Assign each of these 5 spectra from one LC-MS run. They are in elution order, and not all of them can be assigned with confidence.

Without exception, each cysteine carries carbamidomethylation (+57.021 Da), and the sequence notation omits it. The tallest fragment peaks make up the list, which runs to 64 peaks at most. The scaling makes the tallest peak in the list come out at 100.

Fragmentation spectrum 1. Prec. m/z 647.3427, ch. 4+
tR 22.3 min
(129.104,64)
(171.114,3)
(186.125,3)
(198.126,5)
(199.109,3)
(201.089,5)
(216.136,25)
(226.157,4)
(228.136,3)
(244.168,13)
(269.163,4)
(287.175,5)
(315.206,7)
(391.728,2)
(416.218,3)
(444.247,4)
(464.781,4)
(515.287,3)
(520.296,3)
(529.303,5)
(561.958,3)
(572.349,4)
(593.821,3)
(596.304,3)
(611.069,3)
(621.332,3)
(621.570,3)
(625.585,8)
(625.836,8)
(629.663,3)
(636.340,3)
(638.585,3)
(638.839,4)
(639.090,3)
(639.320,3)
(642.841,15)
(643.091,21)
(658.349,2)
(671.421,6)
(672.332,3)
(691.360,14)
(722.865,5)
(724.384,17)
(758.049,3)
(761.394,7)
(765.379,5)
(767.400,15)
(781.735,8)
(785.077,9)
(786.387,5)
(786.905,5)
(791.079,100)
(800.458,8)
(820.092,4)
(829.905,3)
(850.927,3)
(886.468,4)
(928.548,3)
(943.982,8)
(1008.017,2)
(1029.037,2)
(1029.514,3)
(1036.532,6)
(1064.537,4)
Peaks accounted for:
ion	m/z
y1-H2O	129.104
int GK	186.125
b2-H2O	198.126
b2-NH3	199.109
int AE	201.089
b2	216.136
y2-H2O	226.157
y2	244.168
b3-H2O	269.163
b3	287.175
y3	315.206
y7-H2O²⁺	391.728
b4	416.218
y4	444.247
y8²⁺	464.781
b5	515.287
y9-H2O²⁺	520.296
y9²⁺	529.303
y5	572.349
y10²⁺	593.821
b16³⁺	596.304
y22⁴⁺	625.585
y22⁴⁺+i	625.836
y16³⁺	629.663
b12²⁺	636.340
b17³⁺	639.320
p-H2O⁴⁺	642.841
p-NH3⁴⁺	643.091
y11²⁺	658.349
y6	671.421
b18³⁺	672.332
y18³⁺	691.360
y12²⁺	722.865
y19³⁺	724.384
b20³⁺	758.049
b14²⁺	765.379
y20³⁺	767.400
b21³⁺	781.735
y13²⁺	786.905
y21³⁺	791.079
y7	800.458
b15²⁺	829.905
b9	886.468
y8	928.548
y16²⁺	943.982
b18²⁺	1008.017
y18²⁺	1036.532
Top hit: SKAEVGKGEQKEEEEKEVKEAPK
Probability correct: 99%
Mods: none | Elemental formula: C109H184N30O42 | Backbone bonds with an ion: 19 of 22 | From protein: Neurofilament medium polypeptide (NEFM, P07197) | Position in protein: 692-714

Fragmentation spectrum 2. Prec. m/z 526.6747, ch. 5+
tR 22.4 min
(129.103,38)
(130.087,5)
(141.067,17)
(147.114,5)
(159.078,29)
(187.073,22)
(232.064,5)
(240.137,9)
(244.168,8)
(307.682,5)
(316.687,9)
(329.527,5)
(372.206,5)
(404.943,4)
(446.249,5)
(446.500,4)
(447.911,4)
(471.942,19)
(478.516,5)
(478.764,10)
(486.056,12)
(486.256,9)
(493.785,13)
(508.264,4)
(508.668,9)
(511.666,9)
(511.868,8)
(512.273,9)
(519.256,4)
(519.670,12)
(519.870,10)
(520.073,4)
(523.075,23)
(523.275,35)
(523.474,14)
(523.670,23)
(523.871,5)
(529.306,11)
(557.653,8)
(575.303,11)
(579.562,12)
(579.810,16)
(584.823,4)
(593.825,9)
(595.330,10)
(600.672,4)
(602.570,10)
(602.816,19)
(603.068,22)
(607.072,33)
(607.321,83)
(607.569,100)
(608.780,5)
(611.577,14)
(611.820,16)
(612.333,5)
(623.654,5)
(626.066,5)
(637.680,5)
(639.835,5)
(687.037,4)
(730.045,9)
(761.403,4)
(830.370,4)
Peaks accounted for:
ion	m/z
y1-H2O	129.103
y1-NH3	130.087
y1	147.114
a2	159.078
b2	187.073
y5-H2O²⁺	307.682
y5²⁺	316.687
y8³⁺	329.527
y6-H2O²⁺	372.206
y12³⁺	471.942
y8²⁺	493.785
p-H2O⁵⁺	523.075
p-NH3⁵⁺	523.275
p-NH3⁵⁺+i	523.474
p-NH3⁵⁺+2i	523.670
p-NH3⁵⁺+3i	523.871
y9²⁺	529.306
y14³⁺	557.653
y10-H2O²⁺	584.823
y10²⁺	593.825
y15³⁺	600.672
b10²⁺	608.780
b16³⁺	623.654
y6	761.403
b7	830.370
Top hit: GEQKEEEEKEVKEAPKEEKVEK
Probability correct: 90%
Mods: none | Elemental formula: C111H185N29O44 | Backbone bonds with an ion: 10 of 21 | From protein: Neurofilament medium polypeptide (NEFM, P07197) | Position in protein: 699-720

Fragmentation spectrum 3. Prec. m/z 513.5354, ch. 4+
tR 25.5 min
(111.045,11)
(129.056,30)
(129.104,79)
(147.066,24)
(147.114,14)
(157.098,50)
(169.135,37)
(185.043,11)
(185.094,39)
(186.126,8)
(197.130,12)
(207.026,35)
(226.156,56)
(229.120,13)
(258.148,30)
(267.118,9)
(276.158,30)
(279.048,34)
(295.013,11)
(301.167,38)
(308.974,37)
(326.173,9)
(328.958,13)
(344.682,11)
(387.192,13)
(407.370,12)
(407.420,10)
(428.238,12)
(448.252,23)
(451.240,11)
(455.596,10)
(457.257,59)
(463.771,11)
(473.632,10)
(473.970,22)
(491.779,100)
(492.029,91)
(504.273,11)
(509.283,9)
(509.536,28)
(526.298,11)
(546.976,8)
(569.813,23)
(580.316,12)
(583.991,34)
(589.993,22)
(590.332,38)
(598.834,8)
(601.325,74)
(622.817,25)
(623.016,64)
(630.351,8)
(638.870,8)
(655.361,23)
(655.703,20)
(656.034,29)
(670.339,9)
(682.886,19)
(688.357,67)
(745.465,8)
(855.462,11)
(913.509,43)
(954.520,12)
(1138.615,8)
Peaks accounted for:
ion	m/z
y1-H2O	129.104
y1	147.114
a2	157.098
int PV-CO	169.135
b2	185.094
int KG	186.126
int PV	197.130
int PK	226.156
int VE	229.120
y2-H2O	258.148
y2	276.158
y5²⁺	301.167
int PVE	326.173
y6²⁺	344.682
y3-H2O	387.192
b8²⁺	428.238
y8-H2O²⁺	448.252
y8²⁺	457.257
y18⁴⁺	491.779
y18⁴⁺+i	492.029
y4	504.273
p-NH3⁴⁺	509.283
y15³⁺	546.976
b11²⁺	569.813
y16³⁺	589.993
y16³⁺+i	590.332
y11²⁺	598.834
y5	601.325
y17³⁺	623.016
y18³⁺	655.361
b6	670.339
y13-NH3²⁺	682.886
y6	688.357
b8	855.462
y8	913.509
b11	1138.615
Top hit: SPVEEKGKSPVPKSPVEEK
Probability correct: 99%
Mods: none | Elemental formula: C90H151N23O31 | Backbone bonds with an ion: 12 of 18 | From protein: Neurofilament medium polypeptide (NEFM, P07197)

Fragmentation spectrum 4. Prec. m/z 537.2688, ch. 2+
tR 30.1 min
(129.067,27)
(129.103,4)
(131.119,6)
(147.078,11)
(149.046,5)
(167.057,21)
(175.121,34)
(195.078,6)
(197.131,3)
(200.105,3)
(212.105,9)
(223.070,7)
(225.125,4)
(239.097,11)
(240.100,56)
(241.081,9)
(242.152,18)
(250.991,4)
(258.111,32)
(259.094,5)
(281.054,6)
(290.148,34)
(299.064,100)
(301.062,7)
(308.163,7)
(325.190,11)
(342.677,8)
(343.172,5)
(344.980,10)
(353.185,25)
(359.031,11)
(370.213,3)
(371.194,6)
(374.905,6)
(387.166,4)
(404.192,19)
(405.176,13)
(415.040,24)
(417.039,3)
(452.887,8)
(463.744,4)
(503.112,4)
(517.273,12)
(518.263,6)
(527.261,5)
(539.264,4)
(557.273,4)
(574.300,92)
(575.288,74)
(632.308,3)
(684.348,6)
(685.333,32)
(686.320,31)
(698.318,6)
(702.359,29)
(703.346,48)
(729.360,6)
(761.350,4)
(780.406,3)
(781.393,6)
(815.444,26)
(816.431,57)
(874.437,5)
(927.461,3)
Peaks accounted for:
ion	m/z
y1	175.121
b2-H2O	240.100
b2-NH3	241.081
int QL	242.152
b2	258.111
y2	290.148
y6-H2O²⁺	343.172
b3-H2O	353.185
b3	371.194
y3-NH3	387.166
y3	404.192
y8-H2O²⁺	463.744
y4	517.273
y5-NH3	557.273
y5	574.300
y6-H2O	685.333
y6-NH3	686.320
y6	703.346
y7	816.431
y8-NH3	927.461
Top hit: EQLQ(deam)GLNDR
Probability correct: 55%
Close rivals: EQLQGLN(deam)DR (45%)

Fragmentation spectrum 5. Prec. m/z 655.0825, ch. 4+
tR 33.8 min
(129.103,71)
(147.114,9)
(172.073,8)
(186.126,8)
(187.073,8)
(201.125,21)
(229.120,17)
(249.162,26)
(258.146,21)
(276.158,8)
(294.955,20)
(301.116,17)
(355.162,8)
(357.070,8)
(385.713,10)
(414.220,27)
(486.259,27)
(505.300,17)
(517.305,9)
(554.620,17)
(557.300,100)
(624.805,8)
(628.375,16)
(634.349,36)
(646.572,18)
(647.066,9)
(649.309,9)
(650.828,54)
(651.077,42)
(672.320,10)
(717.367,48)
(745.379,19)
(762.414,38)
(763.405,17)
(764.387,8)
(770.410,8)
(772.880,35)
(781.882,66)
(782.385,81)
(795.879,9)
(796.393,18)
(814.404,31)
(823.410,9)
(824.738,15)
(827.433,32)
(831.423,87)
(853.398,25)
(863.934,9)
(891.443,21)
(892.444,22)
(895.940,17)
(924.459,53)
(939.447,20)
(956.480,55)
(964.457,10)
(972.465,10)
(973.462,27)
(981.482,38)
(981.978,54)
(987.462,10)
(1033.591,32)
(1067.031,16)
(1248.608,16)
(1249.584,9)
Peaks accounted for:
ion	m/z
y1-H2O	129.103
y1	147.114
int NG	172.073
int GK	186.126
int GE	187.073
int DI-CO	201.125
int DI	229.120
b2	258.146
y2	276.158
int NGE	301.116
b3-H2O	355.162
b7²⁺	385.713
b8²⁺	414.220
b4	486.259
y4	505.300
y14³⁺	554.620
b5	557.300
y10²⁺	624.805
y5	634.349
p-NH3⁴⁺	650.828
p-NH3⁴⁺+i	651.077
y12²⁺	717.367
y6-NH3	745.379
y6	762.414
b7	770.410
y13-H2O²⁺	772.880
y13²⁺	781.882
y13²⁺+i	782.385
b15²⁺	814.404
b8	827.433
y14²⁺	831.423
b16²⁺	863.934
y7	891.443
y7+i	892.444
y15²⁺	895.940
y16²⁺	924.459
b9-NH3	939.447
b9	956.480
y17-H2O²⁺	972.465
y17²⁺	981.482
y17²⁺+i	981.978
y10	1248.608
Top hit: KEDIAVNGEVEGKEEVEQETKEK
Probability correct: 99%
Mods: none | Elemental formula: C109H181N29O45 | Backbone bonds with an ion: 17 of 22 | From protein: Neurofilament medium polypeptide (NEFM, P07197) | Position in protein: 797-819

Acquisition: Taxon: Homo sapiens. Peptides were generated by digestion with trypsin. The method of fragmentation was HCD.